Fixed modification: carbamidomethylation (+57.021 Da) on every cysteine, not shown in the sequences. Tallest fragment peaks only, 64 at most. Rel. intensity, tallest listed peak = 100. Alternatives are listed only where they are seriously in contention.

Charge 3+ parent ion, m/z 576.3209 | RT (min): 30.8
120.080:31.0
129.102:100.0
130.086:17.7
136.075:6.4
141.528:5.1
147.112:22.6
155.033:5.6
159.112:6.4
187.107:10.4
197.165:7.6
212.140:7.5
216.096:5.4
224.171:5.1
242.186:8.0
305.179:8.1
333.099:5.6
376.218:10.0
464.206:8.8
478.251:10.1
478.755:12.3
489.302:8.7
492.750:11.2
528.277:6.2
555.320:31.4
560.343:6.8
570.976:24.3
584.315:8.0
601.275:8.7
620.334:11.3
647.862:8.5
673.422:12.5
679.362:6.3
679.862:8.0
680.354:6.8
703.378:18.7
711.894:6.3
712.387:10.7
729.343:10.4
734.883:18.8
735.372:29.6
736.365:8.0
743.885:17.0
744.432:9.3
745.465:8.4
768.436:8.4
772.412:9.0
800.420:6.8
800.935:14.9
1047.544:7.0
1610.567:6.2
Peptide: KIQSLM[+15.9949]EHALAIAGTK
Assignment confidence: firm, 99%
Next best: none in contention
Modified residues: oxidation on M6 | Molecular formula: C75H131N21O23S | Calculated monoisotopic mass: 1725.9447 Da | Precursor error: -2.2 ppm | Share of listed intensity explained: 41% | Bond coverage: 8 of 15 | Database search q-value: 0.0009 | Order taken from the database: K1-I2, S4-A9, G14-T15
What each peak is:
y1-H2O+ 129.10
y1+ 147.11
y14-NH3++ 734.88
b13-NH3++ 703.38
y1-NH3+ 130.09
y7+ 673.42
y4+ 376.22
y5+ 489.30
y3+ 305.18
b2+ 242.19
b10++ 584.32
y13++ isotope 679.86
y6+ 560.34
b13++ 711.89
y13++ 679.36
b2-H2O+ 224.17

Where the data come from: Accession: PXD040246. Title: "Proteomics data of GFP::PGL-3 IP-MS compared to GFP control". Source organism: Caenorhabditis elegans. Cleaved with trypsin. The instrument in this experiment was Orbitrap Exploris 480; ions were fragmented by HCD.